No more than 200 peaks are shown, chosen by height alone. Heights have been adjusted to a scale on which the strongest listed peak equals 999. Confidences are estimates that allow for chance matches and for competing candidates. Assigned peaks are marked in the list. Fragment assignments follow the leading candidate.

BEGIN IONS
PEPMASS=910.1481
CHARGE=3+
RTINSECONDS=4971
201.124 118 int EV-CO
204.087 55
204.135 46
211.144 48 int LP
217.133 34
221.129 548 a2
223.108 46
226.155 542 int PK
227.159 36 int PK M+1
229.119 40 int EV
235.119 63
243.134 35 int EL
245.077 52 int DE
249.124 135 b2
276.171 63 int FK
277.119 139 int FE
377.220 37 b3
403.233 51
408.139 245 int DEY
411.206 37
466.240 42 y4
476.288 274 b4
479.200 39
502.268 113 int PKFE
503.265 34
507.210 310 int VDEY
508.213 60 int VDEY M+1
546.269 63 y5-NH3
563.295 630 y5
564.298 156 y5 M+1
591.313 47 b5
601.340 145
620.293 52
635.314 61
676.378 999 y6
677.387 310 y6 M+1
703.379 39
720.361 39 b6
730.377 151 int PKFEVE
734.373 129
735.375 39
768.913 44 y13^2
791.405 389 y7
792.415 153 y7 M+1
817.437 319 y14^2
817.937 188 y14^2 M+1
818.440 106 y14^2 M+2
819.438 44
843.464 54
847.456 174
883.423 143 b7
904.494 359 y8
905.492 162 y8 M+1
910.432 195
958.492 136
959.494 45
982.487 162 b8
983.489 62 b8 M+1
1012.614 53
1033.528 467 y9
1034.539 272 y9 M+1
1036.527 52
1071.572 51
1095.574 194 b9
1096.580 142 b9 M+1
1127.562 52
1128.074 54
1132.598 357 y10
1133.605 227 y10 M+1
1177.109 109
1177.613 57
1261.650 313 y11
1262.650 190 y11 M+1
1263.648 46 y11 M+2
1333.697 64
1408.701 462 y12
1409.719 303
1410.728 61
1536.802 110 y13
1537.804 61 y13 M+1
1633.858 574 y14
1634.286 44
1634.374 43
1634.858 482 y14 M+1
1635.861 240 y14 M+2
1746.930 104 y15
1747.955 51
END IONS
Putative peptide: TFKVDEYVLPKFEVELDLPSFGR (70%); or TFKVDEYVLPKFEVEIDLPSFGR (25%)
Leucine and isoleucine cannot be told apart here.
Neutral mass: 2727.422 Da

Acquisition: The sample analysed here came from Dreissena polymorpha. Digested with trypsin. What were the spectra measured on? Q Exactive HF.